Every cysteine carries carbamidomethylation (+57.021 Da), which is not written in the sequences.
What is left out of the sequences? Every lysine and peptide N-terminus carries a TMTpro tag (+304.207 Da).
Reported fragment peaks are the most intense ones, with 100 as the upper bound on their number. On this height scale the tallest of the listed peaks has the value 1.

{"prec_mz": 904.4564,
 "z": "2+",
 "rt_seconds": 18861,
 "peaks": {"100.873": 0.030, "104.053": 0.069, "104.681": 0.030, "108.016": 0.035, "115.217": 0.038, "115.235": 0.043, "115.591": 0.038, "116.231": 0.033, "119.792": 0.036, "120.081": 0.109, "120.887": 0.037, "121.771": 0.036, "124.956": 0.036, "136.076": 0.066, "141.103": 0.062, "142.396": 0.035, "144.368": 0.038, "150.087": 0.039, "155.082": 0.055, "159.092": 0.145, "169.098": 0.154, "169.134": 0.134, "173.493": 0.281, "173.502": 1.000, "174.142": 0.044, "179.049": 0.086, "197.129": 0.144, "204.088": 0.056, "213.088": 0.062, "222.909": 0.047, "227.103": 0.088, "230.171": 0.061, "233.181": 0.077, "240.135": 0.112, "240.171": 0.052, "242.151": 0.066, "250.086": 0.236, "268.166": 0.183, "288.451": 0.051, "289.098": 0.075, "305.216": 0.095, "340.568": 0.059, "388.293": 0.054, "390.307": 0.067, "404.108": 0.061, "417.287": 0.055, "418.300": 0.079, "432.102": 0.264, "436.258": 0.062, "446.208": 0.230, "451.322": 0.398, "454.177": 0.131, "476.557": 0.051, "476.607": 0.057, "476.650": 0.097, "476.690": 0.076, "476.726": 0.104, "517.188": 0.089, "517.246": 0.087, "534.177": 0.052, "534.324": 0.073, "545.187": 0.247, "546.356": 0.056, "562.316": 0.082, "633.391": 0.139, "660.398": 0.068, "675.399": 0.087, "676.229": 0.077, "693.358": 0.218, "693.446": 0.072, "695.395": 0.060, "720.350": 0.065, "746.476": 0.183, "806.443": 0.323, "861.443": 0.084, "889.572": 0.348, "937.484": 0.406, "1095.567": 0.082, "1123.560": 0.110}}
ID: MQELMWPAAPVAC
Confidence: 0.90
PTMs: only the fixed ones
Theoretical neutral mass: 1806.8792 Da
Precursor error: +10.6 ppm
Matched intensity: 27%
Organism: Mus musculus
Specificity: one end was not made by the enzyme
Fragment ions: 179.049: y1, 250.086: y2, 446.208: y4, 517.246: y5, 436.258: b1, 693.358: b3, 806.443: b4, 937.484: b5, 1123.560: b6, 1095.567: a6, 240.135: internal PAA, 268.166: internal APV, 104.053: imm(M), 159.092: imm(W), 305.216: tag ion

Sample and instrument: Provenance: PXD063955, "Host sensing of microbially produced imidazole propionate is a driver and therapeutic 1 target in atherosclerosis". This sample is of Mus musculus origin. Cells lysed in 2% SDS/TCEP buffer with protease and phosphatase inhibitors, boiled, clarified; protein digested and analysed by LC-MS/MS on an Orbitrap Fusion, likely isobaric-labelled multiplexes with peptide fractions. The peptides come from proteins digested with trypsin. Acquisition: HCD on Orbitrap Fusion.